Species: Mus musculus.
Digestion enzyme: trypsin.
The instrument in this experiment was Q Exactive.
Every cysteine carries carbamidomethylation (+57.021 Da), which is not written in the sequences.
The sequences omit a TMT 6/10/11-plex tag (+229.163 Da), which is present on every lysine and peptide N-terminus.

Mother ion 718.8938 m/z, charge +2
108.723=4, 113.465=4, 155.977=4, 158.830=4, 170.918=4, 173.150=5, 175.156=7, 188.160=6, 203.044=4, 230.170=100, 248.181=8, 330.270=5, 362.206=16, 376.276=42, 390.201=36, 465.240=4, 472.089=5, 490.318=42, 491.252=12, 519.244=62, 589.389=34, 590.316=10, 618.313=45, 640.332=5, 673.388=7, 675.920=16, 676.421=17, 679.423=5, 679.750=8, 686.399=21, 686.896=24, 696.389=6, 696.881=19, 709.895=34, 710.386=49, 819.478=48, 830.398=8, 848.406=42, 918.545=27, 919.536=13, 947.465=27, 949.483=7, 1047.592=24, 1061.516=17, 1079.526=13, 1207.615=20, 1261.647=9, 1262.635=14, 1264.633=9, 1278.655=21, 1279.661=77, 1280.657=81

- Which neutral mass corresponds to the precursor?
  Taking the proton mass 1.00728 off the m/z and then multiplying by 2 gives 1435.773 Da.

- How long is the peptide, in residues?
  Residue count: 8.

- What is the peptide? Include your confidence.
  CEVTEVNK
How sure: very high, 99%

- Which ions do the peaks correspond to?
  230.170	cleaved tag
362.206	a1
376.276	y1
390.201	b1
490.318	y2
491.252	a2
519.244	b2
589.389	y3
590.316	a3
618.313	b3
709.895	prec-H2O++
710.386	prec-NH3++
819.478	y5
830.398	b5-H2O
848.406	b5
918.545	y6
947.465	b6
1047.592	y7
1061.516	b7

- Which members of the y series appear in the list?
  y1, y2, y3, y5, y6 and y7.

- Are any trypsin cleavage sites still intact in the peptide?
  No, none.

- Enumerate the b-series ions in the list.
  b1, b2, b3, b5, b6 and b7.

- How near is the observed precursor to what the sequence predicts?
  That is an error of -1.1 ppm, since the calculated m/z is 718.8946.